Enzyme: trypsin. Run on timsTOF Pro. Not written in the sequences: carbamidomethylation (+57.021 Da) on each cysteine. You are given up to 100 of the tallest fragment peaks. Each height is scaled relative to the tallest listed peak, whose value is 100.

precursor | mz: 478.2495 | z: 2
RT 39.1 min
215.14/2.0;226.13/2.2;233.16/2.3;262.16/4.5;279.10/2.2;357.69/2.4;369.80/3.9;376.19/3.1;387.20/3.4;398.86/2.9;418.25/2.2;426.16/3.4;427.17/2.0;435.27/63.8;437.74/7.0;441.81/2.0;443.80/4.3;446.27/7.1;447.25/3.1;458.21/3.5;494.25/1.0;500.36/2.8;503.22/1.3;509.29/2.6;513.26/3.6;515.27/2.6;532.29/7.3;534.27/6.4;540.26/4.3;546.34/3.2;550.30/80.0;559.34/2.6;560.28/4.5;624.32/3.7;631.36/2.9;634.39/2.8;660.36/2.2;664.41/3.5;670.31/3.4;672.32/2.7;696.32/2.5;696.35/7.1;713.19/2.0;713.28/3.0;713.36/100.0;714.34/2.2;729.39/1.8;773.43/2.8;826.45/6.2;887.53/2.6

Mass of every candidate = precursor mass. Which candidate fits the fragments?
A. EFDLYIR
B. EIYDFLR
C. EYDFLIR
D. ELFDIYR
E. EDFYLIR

Option B: EIYDFLR.

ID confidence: almost certain
Fragment ions: 215.14 (a2); 279.10 (internal YD); 376.19 (internal DFL); 418.25 (y3-NH3); 426.16 (internal YDF); 435.27 (y3); 503.22 (b4-H2O); 532.29 (y4-H2O); 550.30 (y4); 696.35 (y5-NH3); 713.36 (y5); 826.45 (y6)